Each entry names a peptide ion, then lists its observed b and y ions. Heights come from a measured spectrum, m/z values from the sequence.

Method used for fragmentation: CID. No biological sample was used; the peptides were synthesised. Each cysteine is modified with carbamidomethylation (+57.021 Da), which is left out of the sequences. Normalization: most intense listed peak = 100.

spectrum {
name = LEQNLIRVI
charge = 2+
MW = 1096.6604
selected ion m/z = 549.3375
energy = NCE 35
m/e	relative abundance	Annotation
231.170	27	y2
243.134	14	b2
307.223	1	y5^2
364.245	1	y6^2
371.193	9	b3
387.271	100	y3
428.274	39	y7^2
434.256	45	b7^2
483.790	80	b8^2
485.235	9	b4
492.795	14	y8^2
500.355	80	y4
598.320	37	b5
613.440	12	y5
711.404	36	b6
727.482	22	y6
855.541	29	y7
867.505	55	b7
966.573	10	b8
984.584	2	y8
}

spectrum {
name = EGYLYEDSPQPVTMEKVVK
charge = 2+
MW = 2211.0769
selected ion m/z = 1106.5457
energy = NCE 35
m/e	relative abundance	Annotation
345.250	1	y3
350.135	6	b3
463.219	1	b4
473.345	6	y4
515.802	3	y9^2
602.387	9	y5
626.282	3	b5
628.358	4	y11^2
671.874	15	y12^2
729.387	2	y13^2
733.428	8	y6
755.325	7	b6
793.908	6	y14^2
834.475	25	y7
870.352	17	b7
875.440	22	y15^2
931.982	16	y16^2
933.544	6	y8
934.425	4	b16^2
957.384	8	b8
983.959	8	b17^2
1013.514	14	y17^2
1030.597	70	y9
1033.493	9	b18^2
1042.024	12	y18^2
1182.495	16	b10
1255.708	84	y11
1279.548	1	b11
1342.740	100	y12
1378.616	9	b12
1457.767	41	y13
1586.809	28	y14
1749.873	13	y15
1862.957	1	y16
1867.842	2	b16
1966.910	6	b17
}

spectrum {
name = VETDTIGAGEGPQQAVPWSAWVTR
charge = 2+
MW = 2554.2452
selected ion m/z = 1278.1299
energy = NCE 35
m/e	relative abundance	Annotation
375.235	1	y3
445.193	1	b4
546.241	1	b5
561.314	3	y4
632.352	2	y5
659.325	1	b6
716.346	1	b7
719.383	4	y6
763.399	1	y13^2
787.383	1	b8
791.910	1	y14^2
844.405	1	b9
856.431	1	y15^2
905.463	1	y7
920.460	1	y17^2
948.971	2	y18^2
973.447	2	b10
1002.516	100	y8
1005.513	1	y19^2
1030.469	2	b11
1056.037	2	y20^2
1101.584	9	y9
1113.551	1	y21^2
1127.521	1	b12
1164.074	1	y22^2
1172.621	5	y10
1228.596	1	y23^2
1255.580	2	b13
1300.680	2	y11
1383.639	2	b14
1428.738	1	y12
1454.676	3	b15
1525.791	5	y13
1553.744	34	b16
1582.812	11	y14
1650.797	1	b17
1711.855	2	y15
1768.877	7	y16
1836.876	2	b18
1839.914	2	y17
1896.935	7	y18
1923.908	1	b19
1994.945	1	b20
}

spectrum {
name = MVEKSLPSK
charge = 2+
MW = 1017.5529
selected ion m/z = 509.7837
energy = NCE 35
m/e	relative abundance	Annotation
147.113	2	y1
231.116	21	b2
234.145	5	y2
266.160	1	y5^2
330.208	1	y6^2
331.198	37	y3
344.689	1	b6^2
360.159	9	b3
393.215	1	b7^2
394.729	12	y7^2
436.731	1	b8^2
444.263	35	y8^2
444.282	35	y4
488.254	5	b4
531.314	31	y5
575.286	5	b5
659.409	32	y6
688.370	20	b6
785.423	3	b7
788.451	100	y7
872.455	9	b8
887.520	16	y8
}

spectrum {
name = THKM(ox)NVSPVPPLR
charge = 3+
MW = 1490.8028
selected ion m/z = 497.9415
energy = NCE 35
m/e	relative abundance	Annotation
175.119	1	y1
193.132	1	y3^2
239.114	9	b2
241.658	19	y4^2
288.203	1	y2
291.192	1	y5^2
314.647	3	b5^2
339.719	33	y6^2
364.181	22	b6^2
367.209	6	b3
383.235	12	y7^2
385.256	14	y3
407.697	59	b7^2
456.224	13	b8^2
482.309	94	y4
489.790	1	y9^2
505.758	13	b9^2
514.244	1	b4
554.284	3	b10^2
563.308	2	y10^2
581.377	7	y5
602.811	2	b11^2
627.355	26	y11^2
628.287	5	b5
659.353	2	b12^2
678.430	100	y6
695.885	1	y12^2
727.356	10	b6
765.462	25	y7
814.388	20	b7
864.530	1	y8
911.440	1	b8
978.573	1	y9
1010.509	3	b9
1125.609	1	y10
}

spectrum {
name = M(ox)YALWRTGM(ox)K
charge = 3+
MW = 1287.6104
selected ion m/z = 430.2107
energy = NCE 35
m/e	relative abundance	Annotation
147.113	8	y1
176.088	1	y3^2
294.148	3	y2
304.663	10	y5^2
311.106	12	b2
351.170	3	y3
382.143	8	b3
397.703	70	y6^2
419.207	19	b6^2
452.217	14	y4
454.245	49	y7^2
469.731	3	b7^2
489.763	100	y8^2
495.227	4	b4
498.242	3	b8^2
571.295	37	y9^2
571.760	37	b9^2
608.318	5	y5
681.307	1	b5
794.398	1	y6
837.408	1	b6
}

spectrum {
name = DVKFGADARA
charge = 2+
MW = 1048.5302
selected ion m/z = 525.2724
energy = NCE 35
m/e	relative abundance	Annotation
215.103	1	b2
246.156	6	y2
274.147	1	b5^2
317.193	89	y3
343.198	7	b3
367.179	1	b7^2
418.225	92	y8^2
432.220	5	y4
467.759	100	y9^2
480.749	7	b9^2
490.266	29	b4
503.257	6	y5
547.287	3	b5
560.279	51	y6
618.325	6	b6
707.347	92	y7
733.352	52	b7
804.389	1	b8
835.442	7	y8
}

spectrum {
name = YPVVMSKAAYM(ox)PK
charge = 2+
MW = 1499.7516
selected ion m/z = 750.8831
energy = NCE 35
m/e	relative abundance	Annotation
244.166	16	y2
261.123	10	b2
360.192	22	b3
391.201	13	y3
403.217	4	b7^2
438.736	2	b8^2
456.236	4	y8^2
459.260	19	b4
474.255	4	b9^2
521.757	7	y9^2
554.264	15	y4
571.291	20	y10^2
590.301	17	b5
620.825	31	y11^2
625.301	30	y5
629.304	7	b11^2
669.351	77	y12^2
677.333	15	b6
696.339	62	y6
805.428	28	b7
824.433	28	y7
876.465	16	b8
911.466	48	y8
947.502	20	b9
1042.506	100	y9
1110.565	22	b10
1141.574	55	y10
1240.643	27	y11
1257.601	41	b11
1337.696	1	y12
1354.653	5	b12
}

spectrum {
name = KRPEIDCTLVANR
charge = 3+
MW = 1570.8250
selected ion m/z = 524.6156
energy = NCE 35
m/e	relative abundance	Annotation
175.119	2	y1
230.137	3	y4^2
256.153	1	b4^2
285.203	4	b2
286.679	3	y5^2
289.162	6	y2
312.695	1	b5^2
337.203	1	y6^2
360.199	47	y3
370.208	22	b6^2
382.256	1	b3
417.219	8	y7^2
450.224	18	b7^2
459.267	100	y4
474.732	2	y8^2
500.748	26	b8^2
511.299	5	b4
531.274	1	y9^2
557.290	49	b9^2
572.352	40	y5
595.795	1	y10^2
606.824	28	b10^2
624.383	8	b5
642.342	6	b11^2
644.322	8	y11^2
673.399	23	y6
699.364	4	b12^2
722.372	16	y12^2
739.410	10	b6
833.430	13	y7
899.440	2	b7
948.457	2	y8
1000.488	2	b8
1061.541	1	y9
1113.572	1	b9
1212.641	1	b10
}

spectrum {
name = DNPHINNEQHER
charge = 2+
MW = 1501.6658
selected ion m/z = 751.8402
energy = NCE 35
m/e	relative abundance	Annotation
230.077	1	b2
304.162	1	y2
327.130	2	b3
403.183	1	b7^2
406.686	1	y6^2
441.220	6	y3
464.189	7	b4
520.249	1	y8^2
569.279	4	y4
577.273	11	b5
588.779	34	y9^2
637.305	100	y10^2
691.316	3	b6
694.327	29	y11^2
698.322	6	y5
812.365	5	y6
926.407	37	y7
934.401	3	b8
1039.492	21	y8
1062.460	3	b9
1176.550	5	y9
1199.519	2	b10
1273.603	2	y10
1328.561	4	b11
}

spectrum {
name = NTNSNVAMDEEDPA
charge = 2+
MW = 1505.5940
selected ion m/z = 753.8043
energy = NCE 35
m/e	relative abundance	Annotation
216.098	1	b2
302.135	8	y3
330.141	1	b3
417.173	2	b4
431.177	3	y4
531.216	7	b5
560.220	11	y5
630.284	67	b6
675.247	67	y6
701.321	22	b7
806.287	28	y7
832.362	29	b8
877.324	100	y8
947.389	18	b9
976.393	15	y9
1076.431	4	b10
1090.436	3	y10
1177.468	3	y11
1205.474	16	b11
1291.511	1	y12
1320.501	32	b12
}